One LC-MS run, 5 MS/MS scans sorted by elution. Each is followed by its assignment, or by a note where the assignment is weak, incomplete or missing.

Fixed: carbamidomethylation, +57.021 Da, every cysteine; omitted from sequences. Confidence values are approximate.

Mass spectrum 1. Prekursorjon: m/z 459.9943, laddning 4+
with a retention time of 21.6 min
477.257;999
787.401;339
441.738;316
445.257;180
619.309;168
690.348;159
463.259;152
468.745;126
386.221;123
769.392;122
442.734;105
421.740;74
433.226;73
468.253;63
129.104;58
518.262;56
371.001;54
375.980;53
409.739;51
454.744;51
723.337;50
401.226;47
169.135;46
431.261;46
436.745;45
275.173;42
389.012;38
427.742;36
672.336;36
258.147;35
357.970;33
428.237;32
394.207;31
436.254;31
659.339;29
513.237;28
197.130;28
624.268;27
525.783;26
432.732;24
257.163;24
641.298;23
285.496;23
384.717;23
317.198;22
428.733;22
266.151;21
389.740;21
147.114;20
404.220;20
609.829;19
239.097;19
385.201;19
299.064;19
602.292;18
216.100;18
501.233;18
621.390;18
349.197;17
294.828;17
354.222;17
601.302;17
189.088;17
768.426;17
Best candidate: RKPPAM(+15.99)GQAPPATNEQK
Certainty: very high
Elemental formula: C77H129N25O25S
Calculated monoisotopic mass: 1835.9312 Da
Measured neutral mass: 1835.948 Da
Order taken from the database: R1-M6, G7-Q8
Annotation:
129.10 → y1-H2O
147.11 → y1
216.10 → internal-TN
257.16 → y2-H2O
258.15 → y2-NH3
266.15 → internal-PPA
275.17 → y2
294.83 → b8(3+)
349.20 → b6(2+)
385.20 → y7-H2O(2+)
394.21 → y7(2+)
404.22 → y3
432.73 → b8-H2O(2+)
433.23 → b8-NH3(2+)
441.74 → b8(2+)
442.73 → y8(2+)
468.25 → b9-H2O(2+)
468.75 → b9-NH3(2+)
477.26 → b9(2+)
501.23 → y4-NH3
513.24 → internal-PATNE
518.26 → y4
525.78 → b10(2+)
601.30 → y5-H2O
609.83 → b12(2+)
619.31 → y5
641.30 → internal-PATNEQ
672.34 → y6-H2O
690.35 → y6
769.39 → y7-H2O
787.40 → y7

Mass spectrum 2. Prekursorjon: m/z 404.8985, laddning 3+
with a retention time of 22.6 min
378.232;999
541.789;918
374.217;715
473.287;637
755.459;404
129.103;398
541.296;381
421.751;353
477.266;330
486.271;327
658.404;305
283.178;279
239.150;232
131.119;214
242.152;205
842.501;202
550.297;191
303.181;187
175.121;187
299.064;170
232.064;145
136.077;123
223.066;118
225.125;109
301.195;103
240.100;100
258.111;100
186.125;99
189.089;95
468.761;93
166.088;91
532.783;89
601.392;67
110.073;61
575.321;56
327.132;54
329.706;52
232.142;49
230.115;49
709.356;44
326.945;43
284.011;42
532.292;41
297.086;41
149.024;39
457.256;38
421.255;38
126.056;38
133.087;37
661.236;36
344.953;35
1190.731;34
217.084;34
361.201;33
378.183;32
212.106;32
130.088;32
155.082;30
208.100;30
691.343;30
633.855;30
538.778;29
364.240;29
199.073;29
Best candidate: IQESPGKVAAGR
Certainty: very high
Elemental formula: C51H89N17O17
Calculated monoisotopic mass: 1211.6622 Da
Measured neutral mass: 1211.674 Da
Order taken from the database: none
Annotation:
155.08 → internal-PG
175.12 → y1
186.13 → internal-GK
189.09 → internal-ES-CO
199.07 → internal-ES-H2O
217.08 → internal-ES
225.13 → b2-NH3
230.12 → internal-QE-CO
232.14 → y2
240.10 → internal-QE-H2O
242.15 → b2
258.11 → internal-QE
283.18 → internal-PGK
301.20 → y6(2+)
303.18 → y3
329.71 → y7(2+)
374.22 → y4
378.23 → y8(2+)
421.75 → y9(2+)
473.29 → y5
477.27 → y10-H2O(2+)
486.27 → y10(2+)
541.30 → y11-H2O(2+)
541.79 → y11-NH3(2+)
550.30 → y11(2+)
658.40 → y7
755.46 → y8
842.50 → y9

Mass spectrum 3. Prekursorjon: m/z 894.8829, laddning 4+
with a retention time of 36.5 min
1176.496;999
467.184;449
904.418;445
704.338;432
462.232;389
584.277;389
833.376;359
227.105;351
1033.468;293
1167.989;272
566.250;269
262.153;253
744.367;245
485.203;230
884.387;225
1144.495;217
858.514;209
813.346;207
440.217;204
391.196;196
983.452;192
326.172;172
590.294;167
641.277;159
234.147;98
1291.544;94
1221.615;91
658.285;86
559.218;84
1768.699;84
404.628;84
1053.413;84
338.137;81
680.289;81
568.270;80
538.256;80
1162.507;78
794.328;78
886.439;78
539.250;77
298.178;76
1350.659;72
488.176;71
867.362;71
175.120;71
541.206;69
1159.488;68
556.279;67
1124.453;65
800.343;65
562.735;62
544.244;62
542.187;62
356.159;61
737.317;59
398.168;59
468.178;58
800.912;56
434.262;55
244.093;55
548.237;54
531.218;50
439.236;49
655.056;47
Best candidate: Q(+0.98)EPEVNGGSGDAVPSGNEVSENMEEEAENQAESR
Certainty: low
Other possibilities: QEPEVN(+0.98)GGSGDAVPSGNEVSENMEEEAENQAESR [very low]; QEPEVNGGSGDAVPSGNEVSEN(+0.98)MEEEAENQAESR [very low]; QEPEVNGGSGDAVPSGN(+0.98)EVSENMEEEAENQAESR [very low]
Measured neutral mass: 3575.502 Da
Annotation (top candidate):
175.12 → y1
227.11 → internal-EP
244.09 → internal-NE
262.15 → y2
326.17 → internal-PEV
338.14 → b3-H2O
356.16 → internal-PSGN
391.20 → y3
440.22 → internal-PEVN
462.23 → y4
467.18 → b4-H2O
485.20 → internal-PSGNE
566.25 → b5-H2O
590.29 → y5
680.29 → b6-H2O
704.34 → y6
737.32 → b7-H2O
833.38 → y7
904.42 → y8
1033.47 → y9
1053.41 → b11-H2O
1124.45 → b12-H2O
1144.50 → y10-H2O
1159.49 → y21-H2O(2+)
1162.51 → y10
1291.54 → y11

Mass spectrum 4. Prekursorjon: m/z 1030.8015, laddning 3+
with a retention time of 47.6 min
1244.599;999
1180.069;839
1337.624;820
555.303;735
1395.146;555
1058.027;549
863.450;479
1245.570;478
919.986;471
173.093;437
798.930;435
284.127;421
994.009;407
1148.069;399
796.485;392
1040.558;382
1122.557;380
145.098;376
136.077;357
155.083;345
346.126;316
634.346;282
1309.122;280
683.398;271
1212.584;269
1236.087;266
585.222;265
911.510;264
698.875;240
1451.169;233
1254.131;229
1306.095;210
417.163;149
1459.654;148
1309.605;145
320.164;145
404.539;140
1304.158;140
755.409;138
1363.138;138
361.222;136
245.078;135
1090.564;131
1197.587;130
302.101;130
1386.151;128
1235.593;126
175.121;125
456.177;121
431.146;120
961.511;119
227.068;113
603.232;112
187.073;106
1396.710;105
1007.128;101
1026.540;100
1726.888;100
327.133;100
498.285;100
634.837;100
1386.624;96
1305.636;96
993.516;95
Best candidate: ATEDGEEDEEM(+15.99)IESIENLEDLKGHSVR
Certainty: very high
Elemental formula: C125H200N34O55S
Calculated monoisotopic mass: 3089.3619 Da
Measured neutral mass: 3089.383 Da
Order taken from the database: N17-L18, S25-V26
Annotation:
145.10 → a2
155.08 → b2-H2O
173.09 → b2
175.12 → y1
187.07 → internal-GE
227.07 → internal-ED-H2O
245.08 → internal-ED
284.13 → b3-H2O
302.10 → internal-EDG
346.13 → internal-TED
361.22 → y3
417.16 → b4
431.15 → internal-EDGE
456.18 → b5-H2O
498.29 → y4
555.30 → y5
585.22 → b6-H2O
603.23 → b6
634.35 → y11(2+)
683.40 → y6
698.88 → y12(2+)
755.41 → y13(2+)
796.49 → y7
798.93 → y14(2+)
863.45 → y15(2+)
911.51 → y8
919.99 → y16(2+)
961.51 → y17-CH4SO(2+)
993.52 → y17(2+)
1007.13 → y26(3+)
1040.56 → y9
1058.03 → y18(2+)
1122.56 → y19(2+)
1148.07 → y20-CH4SO(2+)
1180.07 → y20(2+)
1212.58 → y21-CH4SO(2+)
1235.59 → y21-H2O(2+)
1236.09 → y21-NH3(2+)
1244.60 → y21(2+)
1309.12 → y22(2+)
1337.62 → y23(2+)
1363.14 → y24-CH4SO(2+)
1386.15 → y24-H2O(2+)
1386.62 → y24-NH3(2+)
1395.15 → y24(2+)
1396.71 → y12
1451.17 → y25-NH3(2+)
1459.65 → y25(2+)

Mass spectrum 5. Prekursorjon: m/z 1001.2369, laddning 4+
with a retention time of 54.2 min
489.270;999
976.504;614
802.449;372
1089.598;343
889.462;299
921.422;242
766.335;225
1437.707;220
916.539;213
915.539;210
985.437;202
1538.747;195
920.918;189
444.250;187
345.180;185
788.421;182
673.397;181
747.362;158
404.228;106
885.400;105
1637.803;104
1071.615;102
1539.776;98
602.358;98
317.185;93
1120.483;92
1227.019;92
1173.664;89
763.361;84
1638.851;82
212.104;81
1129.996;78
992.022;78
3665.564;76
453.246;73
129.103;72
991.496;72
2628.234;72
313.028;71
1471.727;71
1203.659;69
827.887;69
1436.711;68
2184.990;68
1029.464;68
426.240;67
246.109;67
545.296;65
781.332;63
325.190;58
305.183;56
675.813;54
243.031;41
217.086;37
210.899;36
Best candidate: FHINWEDNTEKLEDAESSN(+0.98)PNLQSLLSTDALPSASK
Certainty: very low
Other possibilities: FHIN(+0.98)WEDNTEKLEDAESSNPNLQSLLSTDALPSASK [very low]; FHINWEDNTEKLEDAESSNPN(+0.98)LQSLLSTDALPSASK [very low]; FHINWEDN(+0.98)TEKLEDAESSNPNLQSLLSTDALPSASK [very low]
Measured neutral mass: 4000.918 Da
Annotation (top candidate):
129.10 → y1-H2O
246.11 → internal-SAS
305.18 → y3
325.19 → internal-PNL
453.25 → internal-PNLQ
489.27 → y5
545.30 → y11(2+)
602.36 → y6
673.40 → y7
788.42 → y8
889.46 → y9
976.50 → y10
1089.60 → y11

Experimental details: Sample origin: Homo sapiens. Proteolysis was carried out with trypsin. Dissociation method: HCD.